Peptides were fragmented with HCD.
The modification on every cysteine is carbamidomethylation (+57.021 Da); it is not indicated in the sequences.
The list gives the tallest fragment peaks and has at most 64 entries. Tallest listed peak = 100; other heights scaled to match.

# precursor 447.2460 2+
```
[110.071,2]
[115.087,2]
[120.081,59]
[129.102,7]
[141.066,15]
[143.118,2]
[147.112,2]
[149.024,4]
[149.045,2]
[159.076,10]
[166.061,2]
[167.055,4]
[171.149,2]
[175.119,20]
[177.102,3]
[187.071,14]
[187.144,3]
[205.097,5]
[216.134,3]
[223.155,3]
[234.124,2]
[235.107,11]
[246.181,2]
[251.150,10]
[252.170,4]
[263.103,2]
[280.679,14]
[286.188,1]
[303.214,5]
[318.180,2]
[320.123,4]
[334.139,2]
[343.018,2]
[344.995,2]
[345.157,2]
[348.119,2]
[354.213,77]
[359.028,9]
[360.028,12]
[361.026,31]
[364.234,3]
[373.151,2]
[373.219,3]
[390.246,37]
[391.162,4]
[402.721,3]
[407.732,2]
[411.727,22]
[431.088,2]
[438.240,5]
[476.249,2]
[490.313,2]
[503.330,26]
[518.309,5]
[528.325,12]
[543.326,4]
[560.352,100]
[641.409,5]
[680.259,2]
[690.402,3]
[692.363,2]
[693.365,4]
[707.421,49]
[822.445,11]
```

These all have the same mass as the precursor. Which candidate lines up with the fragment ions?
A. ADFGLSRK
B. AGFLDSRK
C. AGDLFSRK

Best fit: A

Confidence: secure, 99%
Assignments: 120.08 -> immonium F; 129.10 -> y1-H2O; 147.11 -> y1; 159.08 -> a2; 177.10 -> int(FG-CO); 187.07 -> b2; 205.10 -> int(FG); 235.11 -> int(DF-CO); 252.17 -> y4 2+; 263.10 -> int(DF); 280.68 -> y5 2+; 286.19 -> y2-NH3; 303.21 -> y2; 318.18 -> int(FGL); 320.12 -> int(DFG); 334.14 -> b3; 354.21 -> y6 2+; 373.15 -> b4-H2O; 373.22 -> y3-NH3; 390.25 -> y3; 391.16 -> b4; 402.72 -> y7-H2O 2+; 411.73 -> y7 2+; 438.24 -> p-H2O 2+; 503.33 -> y4; 543.33 -> y5-NH3; 560.35 -> y5; 707.42 -> y6; 822.45 -> y7